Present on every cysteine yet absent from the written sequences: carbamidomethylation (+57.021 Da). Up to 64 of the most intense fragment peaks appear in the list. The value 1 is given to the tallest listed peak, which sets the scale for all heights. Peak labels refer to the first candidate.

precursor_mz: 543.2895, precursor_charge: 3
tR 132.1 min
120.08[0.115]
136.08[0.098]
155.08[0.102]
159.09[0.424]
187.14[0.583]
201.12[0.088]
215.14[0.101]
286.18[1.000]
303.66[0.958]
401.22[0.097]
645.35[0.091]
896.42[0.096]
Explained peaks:
* 286.18 = y_3+
* 215.14 = b_2+
* 401.22 = b_3+
* 645.35 = b_5+
* 187.14 = a_2+
* 155.08 = int. PG
* 159.09 = imm(W)
Proposed peptides:
1) TIWMLQAELGQAPGL [0.90]
Elemental formula: C74H118N18O21S | Mass error: +1.7 ppm | Backbone bonds with an ion: 4 of 14 | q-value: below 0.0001 | Measured neutral mass: 1626.847 Da | Order not fixed by the main ion series: T1-I2, M4-L5, Q6-A12, P13-L15

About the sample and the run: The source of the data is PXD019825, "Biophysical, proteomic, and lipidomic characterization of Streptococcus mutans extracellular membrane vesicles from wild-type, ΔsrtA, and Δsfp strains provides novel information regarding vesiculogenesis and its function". The biological material was derived from Streptococcus mutans serotype C. Sample conditions: material: cytoplasmic membrane; medium: Terleckyj defined medium; genotype: wild type. Protein cleavage by trypsin. Measured on Q Exactive HF.